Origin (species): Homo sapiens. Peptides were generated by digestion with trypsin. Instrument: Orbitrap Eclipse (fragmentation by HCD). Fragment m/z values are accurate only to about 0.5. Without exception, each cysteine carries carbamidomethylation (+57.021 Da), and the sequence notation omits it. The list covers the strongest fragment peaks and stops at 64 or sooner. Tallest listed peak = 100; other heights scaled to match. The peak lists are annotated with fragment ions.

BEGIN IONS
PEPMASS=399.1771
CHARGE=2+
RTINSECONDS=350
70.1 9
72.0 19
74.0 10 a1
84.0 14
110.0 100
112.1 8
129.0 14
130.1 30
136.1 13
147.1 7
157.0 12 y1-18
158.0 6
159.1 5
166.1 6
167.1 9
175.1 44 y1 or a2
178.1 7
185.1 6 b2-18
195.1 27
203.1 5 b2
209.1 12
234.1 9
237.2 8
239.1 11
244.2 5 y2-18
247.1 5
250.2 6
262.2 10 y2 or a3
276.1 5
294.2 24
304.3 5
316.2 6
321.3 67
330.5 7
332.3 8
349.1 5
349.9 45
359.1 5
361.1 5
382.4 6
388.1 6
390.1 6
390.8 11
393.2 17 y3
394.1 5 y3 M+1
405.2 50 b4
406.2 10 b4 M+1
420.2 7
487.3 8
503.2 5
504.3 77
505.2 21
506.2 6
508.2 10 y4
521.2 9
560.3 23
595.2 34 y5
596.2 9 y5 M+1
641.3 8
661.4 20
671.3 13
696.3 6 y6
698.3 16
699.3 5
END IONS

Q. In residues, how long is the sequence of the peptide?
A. 7 residues long.

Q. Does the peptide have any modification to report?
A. No.

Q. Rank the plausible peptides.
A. TTSDMSR (99%)